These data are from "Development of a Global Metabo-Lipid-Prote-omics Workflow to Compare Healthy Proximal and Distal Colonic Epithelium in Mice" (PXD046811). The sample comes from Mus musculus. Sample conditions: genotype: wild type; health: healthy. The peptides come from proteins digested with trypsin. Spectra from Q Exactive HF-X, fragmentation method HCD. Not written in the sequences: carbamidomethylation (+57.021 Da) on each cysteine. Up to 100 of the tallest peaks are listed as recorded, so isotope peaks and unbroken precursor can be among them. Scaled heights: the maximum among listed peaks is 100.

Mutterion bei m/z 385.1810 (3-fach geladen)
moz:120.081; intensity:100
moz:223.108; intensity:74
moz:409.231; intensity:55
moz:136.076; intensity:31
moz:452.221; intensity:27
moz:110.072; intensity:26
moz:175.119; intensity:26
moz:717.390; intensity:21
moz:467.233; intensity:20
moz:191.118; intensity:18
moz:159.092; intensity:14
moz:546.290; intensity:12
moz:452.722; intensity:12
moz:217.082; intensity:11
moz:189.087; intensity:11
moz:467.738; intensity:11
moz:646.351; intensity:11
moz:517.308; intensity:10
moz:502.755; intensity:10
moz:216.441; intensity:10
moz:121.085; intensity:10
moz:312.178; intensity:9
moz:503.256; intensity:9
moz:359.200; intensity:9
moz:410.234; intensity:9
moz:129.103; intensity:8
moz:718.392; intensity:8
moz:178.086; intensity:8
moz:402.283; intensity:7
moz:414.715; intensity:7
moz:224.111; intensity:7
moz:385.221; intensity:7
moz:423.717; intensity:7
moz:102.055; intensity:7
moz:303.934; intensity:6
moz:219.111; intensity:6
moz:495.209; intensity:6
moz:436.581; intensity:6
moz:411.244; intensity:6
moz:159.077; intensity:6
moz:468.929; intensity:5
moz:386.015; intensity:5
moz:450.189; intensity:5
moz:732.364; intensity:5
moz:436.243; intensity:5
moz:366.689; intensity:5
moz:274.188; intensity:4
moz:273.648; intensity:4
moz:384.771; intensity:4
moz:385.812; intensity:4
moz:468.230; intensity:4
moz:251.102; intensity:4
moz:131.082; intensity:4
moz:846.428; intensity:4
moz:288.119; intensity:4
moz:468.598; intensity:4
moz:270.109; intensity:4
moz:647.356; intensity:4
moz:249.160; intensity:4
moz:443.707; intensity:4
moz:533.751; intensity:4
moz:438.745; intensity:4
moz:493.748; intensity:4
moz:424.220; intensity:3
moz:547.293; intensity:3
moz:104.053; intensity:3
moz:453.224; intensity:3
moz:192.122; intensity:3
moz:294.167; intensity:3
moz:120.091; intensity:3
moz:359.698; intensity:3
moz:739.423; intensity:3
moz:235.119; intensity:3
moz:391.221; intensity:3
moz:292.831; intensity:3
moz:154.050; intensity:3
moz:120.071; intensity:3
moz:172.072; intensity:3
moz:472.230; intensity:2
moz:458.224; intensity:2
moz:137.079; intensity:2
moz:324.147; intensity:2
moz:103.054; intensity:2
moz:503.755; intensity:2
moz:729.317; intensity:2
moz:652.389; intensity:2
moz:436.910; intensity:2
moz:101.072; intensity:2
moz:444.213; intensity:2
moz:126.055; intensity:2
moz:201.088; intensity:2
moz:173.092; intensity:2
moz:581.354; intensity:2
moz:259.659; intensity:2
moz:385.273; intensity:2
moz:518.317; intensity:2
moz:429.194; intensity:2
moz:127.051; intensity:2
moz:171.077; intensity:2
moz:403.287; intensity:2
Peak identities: 175.12 [y1 +R]; 312.18 [y2 +H]; 409.23 [y3 +P]; 546.29 [y4 +H]; 273.65 [y4^2+]; 732.36 [y5 +W]; 366.69 [y5^2+]; 452.22 [y7^2+ +GN]; 533.75 [y8^2+ +Y]; 251.10 [b2 +SY]; 294.17 [y2-H2O]; 391.22 [y3-H2O]; 443.71 [y7-NH3^2+]; 223.11 [a2]; 172.07 [internal GN]; 235.12 [internal HP]; 324.15 [internal WH]; 495.21 [internal GNWH]; 110.07 [Imm-H]; 136.08 [Imm-Y]; 159.09 [Imm-W]; 137.08 [Imm-Y isotope]; 224.11 [a2 isotope]; 410.23 [y3 isotope]; 444.21 [y7-NH3^2+ isotope]; 452.72 [y7^2+ isotope]; 453.22 [y7^2+ 2nd isotope]; 547.29 [y4 isotope]
Likeliest peptide: SYGNWHPHR
Reliability: 99%
Molecular formula: C52H68N18O13
Monoisotopic mass: 1152.5213 Da
Mass error: -0.1 ppm
Intensity explained: 42%
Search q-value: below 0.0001
Protein: LLGL scribble cell polarity complex component 2 (Llgl2, Q3TJ91)
Organism: Mus musculus
Looks chimeric with: FASEAEDKVR [z=3] - 219.11 [b2]; 274.19 [y2]; 402.28 [y3]; 517.31 [y4]; 646.35 [y5]; 717.39 [y6]; 846.43 [y7]